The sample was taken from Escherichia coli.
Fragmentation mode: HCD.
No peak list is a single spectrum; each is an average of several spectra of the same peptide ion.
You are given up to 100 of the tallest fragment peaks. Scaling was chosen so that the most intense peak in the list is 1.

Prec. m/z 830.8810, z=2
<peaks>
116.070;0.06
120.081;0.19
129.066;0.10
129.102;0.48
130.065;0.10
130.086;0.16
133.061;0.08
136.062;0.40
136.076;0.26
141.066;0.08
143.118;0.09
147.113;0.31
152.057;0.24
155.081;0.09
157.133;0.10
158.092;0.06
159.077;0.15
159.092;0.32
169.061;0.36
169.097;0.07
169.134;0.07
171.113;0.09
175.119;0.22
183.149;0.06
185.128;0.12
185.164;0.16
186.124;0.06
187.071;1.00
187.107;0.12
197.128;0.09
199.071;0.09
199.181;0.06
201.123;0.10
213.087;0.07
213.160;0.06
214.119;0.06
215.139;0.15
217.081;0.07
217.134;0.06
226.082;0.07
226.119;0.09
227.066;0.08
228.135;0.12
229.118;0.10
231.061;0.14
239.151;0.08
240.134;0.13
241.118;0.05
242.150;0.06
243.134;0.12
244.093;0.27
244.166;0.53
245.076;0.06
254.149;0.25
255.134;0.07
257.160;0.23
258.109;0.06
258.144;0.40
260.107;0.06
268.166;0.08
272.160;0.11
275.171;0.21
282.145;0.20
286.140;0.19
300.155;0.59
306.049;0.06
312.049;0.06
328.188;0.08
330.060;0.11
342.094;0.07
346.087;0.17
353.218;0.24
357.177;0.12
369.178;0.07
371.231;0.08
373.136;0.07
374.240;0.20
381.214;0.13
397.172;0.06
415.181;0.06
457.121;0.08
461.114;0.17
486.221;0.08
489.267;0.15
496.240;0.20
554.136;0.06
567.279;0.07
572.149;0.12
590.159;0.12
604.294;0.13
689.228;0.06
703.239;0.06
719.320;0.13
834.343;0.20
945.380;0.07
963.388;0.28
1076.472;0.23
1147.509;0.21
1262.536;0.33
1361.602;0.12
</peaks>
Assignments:
mz,ion
129.102,y1-18
130.086,y1-17
147.113,y1
159.077,a2
169.061,b2-18
187.071,b2
257.160,y2-18
258.144,y2-17
272.160,a3
275.171,y2
282.145,b3-18
286.140,internal VDA
300.155,b3
328.188,internal LVD
346.087,internal DDD
374.240,y3
381.214,b4-18
461.114,internal DDDD
489.267,y4
496.240,b5-18
567.279,b6-18
604.294,y5
719.320,y6
834.343,y7
945.380,y8-18
963.388,y8
1076.472,y9
1147.509,y10
1262.536,y11
1361.602,y12
Candidate peptides:
  EGLVDALEDDDDVQK, 99%
Chemical formula: C68H109N17O31 | Calculated mass: 1659.7475 Da | Explained intensity: 48% | Source protein: Probable transcriptional regulatory protein YeeN (yeeN, P0A8A2) | Species: Escherichia coli